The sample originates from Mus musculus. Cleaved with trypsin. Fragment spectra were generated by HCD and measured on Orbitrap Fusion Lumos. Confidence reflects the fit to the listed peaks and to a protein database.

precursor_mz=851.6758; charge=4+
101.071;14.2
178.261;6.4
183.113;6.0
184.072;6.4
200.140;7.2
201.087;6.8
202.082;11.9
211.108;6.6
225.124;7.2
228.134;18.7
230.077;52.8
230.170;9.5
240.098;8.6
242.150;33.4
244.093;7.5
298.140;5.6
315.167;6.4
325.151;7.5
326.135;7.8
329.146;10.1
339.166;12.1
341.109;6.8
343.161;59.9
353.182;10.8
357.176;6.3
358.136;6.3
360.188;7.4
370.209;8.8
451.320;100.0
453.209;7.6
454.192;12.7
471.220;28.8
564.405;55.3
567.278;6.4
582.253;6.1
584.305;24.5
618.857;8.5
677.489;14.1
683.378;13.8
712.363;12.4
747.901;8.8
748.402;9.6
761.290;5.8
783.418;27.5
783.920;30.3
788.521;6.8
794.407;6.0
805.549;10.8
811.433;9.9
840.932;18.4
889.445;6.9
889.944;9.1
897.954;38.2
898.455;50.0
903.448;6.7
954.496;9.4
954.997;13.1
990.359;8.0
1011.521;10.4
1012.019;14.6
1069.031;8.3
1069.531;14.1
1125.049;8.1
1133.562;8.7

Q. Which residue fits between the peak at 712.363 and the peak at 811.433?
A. They sit 99.070 apart, and that matches valine (V) (residue mass 99.068).

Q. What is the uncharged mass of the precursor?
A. Result 3402.674 Da; calc: (m/z − 1.00728) × 4.

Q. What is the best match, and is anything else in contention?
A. {"NDLQLQVQAEQDNLNDAEERC(cam)DQLIK(tmtpro)": 0.99}

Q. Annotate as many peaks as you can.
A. 101.071 (immonium Q), 200.140 (QV-CO internal), 201.087 (AE internal), 202.082 (a2), 228.134 (QV internal), 230.077 (b2), 242.150 (LQ internal), 244.093 (QD internal), 315.167 (a3), 325.151 (b3-H2O), 326.135 (b3-NH3), 329.146 (QAE internal), 343.161 (b3), 357.176 (DLQ internal), 358.136 (QDN internal), 370.209 (QLQ internal), 451.320 (y1), 453.209 (b4-H2O), 454.192 (b4-NH3), 471.220 (b4), 564.405 (y2), 567.278 (b5-NH3), 584.305 (b5), 618.857 (y7++), 677.489 (y3), 683.378 (y8++), 712.363 (b6), 747.901 (y9++), 748.402 (y9++ isotope), 783.418 (y10++), 783.920 (y10++ isotope), 788.521 (y4-NH3), 794.407 (b7-NH3), 805.549 (y4), 811.433 (b7), 840.932 (y11++), 889.445 (y12-NH3++), 889.944 (y12-NH3++ isotope), 897.954 (y12++), 898.455 (y12++ isotope), 954.496 (y13++), 954.997 (y13++ isotope), 1011.521 (y14++), 1012.019 (y14++ isotope), 1069.031 (y15++), 1069.531 (y15++ isotope)

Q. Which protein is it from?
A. Myosin-6 (Myh6, Q02566), residues 887 to 912.

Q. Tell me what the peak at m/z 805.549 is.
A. m/z 805.549 is due to y4, that is, the last 4 residues (QLIK), charge 1+.

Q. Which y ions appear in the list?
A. y1, y2, y3, y4, y7, y8, y9, y10, y11, y12, y13, y14 and y15.

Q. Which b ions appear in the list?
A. b2, b3, b4, b5, b6 and b7.